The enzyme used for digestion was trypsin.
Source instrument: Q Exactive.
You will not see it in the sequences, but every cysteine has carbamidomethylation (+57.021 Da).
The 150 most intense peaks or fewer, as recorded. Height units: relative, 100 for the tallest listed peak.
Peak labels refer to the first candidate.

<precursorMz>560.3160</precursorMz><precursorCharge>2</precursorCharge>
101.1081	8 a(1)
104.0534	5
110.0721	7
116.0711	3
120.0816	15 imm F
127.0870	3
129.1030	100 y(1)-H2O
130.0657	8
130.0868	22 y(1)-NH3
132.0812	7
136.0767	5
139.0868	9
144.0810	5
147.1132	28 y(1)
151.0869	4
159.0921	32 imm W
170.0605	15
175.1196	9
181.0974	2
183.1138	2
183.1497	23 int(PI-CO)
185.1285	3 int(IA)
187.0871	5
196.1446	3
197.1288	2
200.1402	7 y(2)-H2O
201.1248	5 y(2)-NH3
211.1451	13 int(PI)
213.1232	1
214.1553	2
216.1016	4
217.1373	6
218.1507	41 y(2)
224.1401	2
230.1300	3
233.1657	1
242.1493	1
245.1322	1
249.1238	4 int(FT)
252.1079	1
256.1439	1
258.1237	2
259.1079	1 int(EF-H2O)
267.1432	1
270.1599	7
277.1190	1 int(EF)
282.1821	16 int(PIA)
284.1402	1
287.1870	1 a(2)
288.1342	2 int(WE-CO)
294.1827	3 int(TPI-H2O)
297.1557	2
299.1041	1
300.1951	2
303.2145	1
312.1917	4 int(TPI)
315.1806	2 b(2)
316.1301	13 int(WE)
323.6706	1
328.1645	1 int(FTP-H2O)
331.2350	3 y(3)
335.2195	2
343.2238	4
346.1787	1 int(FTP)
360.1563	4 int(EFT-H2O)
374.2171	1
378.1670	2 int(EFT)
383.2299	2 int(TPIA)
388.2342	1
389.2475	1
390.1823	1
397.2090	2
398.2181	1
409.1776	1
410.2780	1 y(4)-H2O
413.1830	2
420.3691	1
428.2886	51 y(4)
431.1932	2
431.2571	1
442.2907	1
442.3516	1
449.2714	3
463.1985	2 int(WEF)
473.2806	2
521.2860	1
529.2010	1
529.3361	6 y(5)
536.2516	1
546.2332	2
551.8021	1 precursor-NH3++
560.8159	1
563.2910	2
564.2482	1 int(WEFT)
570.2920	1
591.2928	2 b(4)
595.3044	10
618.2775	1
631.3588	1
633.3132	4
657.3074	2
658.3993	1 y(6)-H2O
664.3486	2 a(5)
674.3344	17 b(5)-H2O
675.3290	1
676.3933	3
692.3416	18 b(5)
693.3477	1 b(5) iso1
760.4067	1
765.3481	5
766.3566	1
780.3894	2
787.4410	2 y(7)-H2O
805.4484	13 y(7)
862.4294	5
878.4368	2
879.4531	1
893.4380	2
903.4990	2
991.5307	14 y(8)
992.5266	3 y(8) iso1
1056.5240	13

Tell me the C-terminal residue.
Lysine, written K.

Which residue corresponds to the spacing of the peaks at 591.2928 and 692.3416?
The observed gap, 101.0488, agrees with the residue mass of threonine (T), 101.0477.

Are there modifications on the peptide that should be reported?
No reportable modification.

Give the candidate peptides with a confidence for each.
KWEFTPIAK [0.99]

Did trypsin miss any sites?
1 in total, after K1.

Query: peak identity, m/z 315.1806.
The signal at m/z 315.1806 is annotated b(2): the first 2 residues (KW), charge 1+.

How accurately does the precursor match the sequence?
The expected m/z is 560.3135, making the error +4.5 ppm.